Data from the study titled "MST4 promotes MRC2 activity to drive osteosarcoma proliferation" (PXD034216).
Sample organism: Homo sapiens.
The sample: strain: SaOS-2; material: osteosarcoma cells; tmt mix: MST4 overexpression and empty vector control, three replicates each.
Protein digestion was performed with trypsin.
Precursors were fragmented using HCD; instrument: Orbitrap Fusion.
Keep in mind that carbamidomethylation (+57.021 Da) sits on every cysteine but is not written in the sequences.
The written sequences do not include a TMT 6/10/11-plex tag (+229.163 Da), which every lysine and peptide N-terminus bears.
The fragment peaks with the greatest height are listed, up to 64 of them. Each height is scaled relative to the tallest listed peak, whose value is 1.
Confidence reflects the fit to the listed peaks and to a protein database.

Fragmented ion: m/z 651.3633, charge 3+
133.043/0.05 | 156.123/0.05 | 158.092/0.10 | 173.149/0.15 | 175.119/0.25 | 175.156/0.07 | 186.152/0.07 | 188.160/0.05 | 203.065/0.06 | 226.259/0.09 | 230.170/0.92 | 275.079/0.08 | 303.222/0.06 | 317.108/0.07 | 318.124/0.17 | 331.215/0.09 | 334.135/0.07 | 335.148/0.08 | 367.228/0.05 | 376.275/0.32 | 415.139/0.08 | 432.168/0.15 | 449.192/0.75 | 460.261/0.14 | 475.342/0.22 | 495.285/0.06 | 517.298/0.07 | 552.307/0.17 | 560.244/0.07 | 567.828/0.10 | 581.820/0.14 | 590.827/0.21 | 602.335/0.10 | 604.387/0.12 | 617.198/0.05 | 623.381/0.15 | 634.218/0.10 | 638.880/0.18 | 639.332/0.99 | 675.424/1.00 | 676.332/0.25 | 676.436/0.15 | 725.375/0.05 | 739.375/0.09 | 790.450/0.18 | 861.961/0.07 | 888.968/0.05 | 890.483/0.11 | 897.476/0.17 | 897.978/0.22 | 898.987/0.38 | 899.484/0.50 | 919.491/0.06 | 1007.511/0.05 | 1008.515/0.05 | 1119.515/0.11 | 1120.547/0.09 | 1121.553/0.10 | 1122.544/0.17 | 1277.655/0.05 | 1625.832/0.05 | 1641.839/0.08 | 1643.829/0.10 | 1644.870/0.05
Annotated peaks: 230.170 -> tag ion, 303.222 -> a1, 331.215 -> b1, 376.275 -> y1, 460.261 -> b2, 475.342 -> y2, 517.298 -> b5(2+), 581.820 -> b6(2+), 602.335 -> internal DKE, 604.387 -> y3, 638.880 -> y7(2+), 639.332 -> b7(2+), 675.424 -> y4, 676.332 -> b4, 739.375 -> b9(2+), 790.450 -> y5, 919.491 -> y6, 1277.655 -> b7
ID: TETDKEN[Deamidated]AEVK - near certain
Modifications: deamidation on N7
Chemical formula: C75[13C]12H145N16[15N]3O30
Theoretical neutral mass: 1951.0718 Da
Mass error: -1.9 ppm
Intensity explained: 46%
Bond coverage: 9 of 10
From protein: Kinectin (KTN1, Q86UP2)
Position in protein: 273-283
Taxon: Homo sapiens
Precursor neutral mass: 1951.068 Da